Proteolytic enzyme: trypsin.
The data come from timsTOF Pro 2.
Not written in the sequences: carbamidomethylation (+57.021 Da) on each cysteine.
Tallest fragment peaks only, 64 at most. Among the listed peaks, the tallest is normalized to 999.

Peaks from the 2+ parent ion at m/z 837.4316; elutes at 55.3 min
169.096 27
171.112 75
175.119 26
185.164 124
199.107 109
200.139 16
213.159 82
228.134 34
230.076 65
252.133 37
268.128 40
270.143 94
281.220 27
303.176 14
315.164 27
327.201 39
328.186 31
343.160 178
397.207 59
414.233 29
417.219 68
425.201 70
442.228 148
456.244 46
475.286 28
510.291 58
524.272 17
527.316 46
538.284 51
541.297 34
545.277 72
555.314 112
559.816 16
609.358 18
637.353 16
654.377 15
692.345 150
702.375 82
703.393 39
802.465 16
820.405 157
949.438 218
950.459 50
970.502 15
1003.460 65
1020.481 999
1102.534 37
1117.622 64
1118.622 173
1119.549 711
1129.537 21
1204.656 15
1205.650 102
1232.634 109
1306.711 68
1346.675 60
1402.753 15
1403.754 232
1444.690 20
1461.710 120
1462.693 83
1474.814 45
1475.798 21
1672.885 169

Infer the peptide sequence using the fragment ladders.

Charge 2+ and m/z 837.4316 put the neutral mass of the precursor at 1672.849 Da.

y ladder, read from the C-terminal end, beginning with water plus a proton (19.018):
y1 175.119: +156.101 = R
y2 303.176: +128.057 = Q
y3 417.219: +114.043 = N
y4 545.277: +128.058 = Q
y5 692.345: +147.068 = F
y6 820.405: +128.060 = Q
y7 949.438: +129.033 = E
y8 1020.481: +71.043 = A
y9 1119.549: +99.068 = V
y10 1232.634: +113.085 = L/I
y11 1346.675: +114.041 = N
y12 1461.710: +115.035 = D
Going from the last y ion to the whole peptide (MH+): 212.15 = a gap consistent with L/I + V

b ions read from the N-terminal end; the starting point is a proton (1.007):
b2 213.159: +212.152 = a gap consistent with L/I + V
b3 328.186: +115.027 = D
b4 442.228: +114.042 = N
b5 555.314: +113.086 = L/I
b6 654.377: +99.063 = V

Together the steps give {212.152}DNLVAEQFQNQR, with each open stretch written as its mass. Leu and Ile weigh the same, so both are written L.

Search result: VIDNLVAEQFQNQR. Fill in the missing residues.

VI weighs 212.152, for the gap of 212.152.
Whole peptide: calculated 1672.853 Da, measured 1672.849.

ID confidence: 99%
Peak labels:
175.12  y1
303.18  y2
417.22  y3
545.28  y4
692.35  y5
820.41  y6
949.44  y7
1020.48  y8
1119.55  y9
1232.63  y10
1346.68  y11
1461.71  y12
213.16  b2
328.19  b3
442.23  b4
555.31  b5
654.38  b6
1003.46  y8-NH3
425.20  b4-NH3
538.28  b5-NH3
637.35  b6-NH3
185.16  a2
414.23  a4
527.32  a5
171.11  int VA
200.14  int NL-CO
228.13  int NL
230.08  int DN
327.20  int NLV
343.16  int IDN
456.24  int IDNL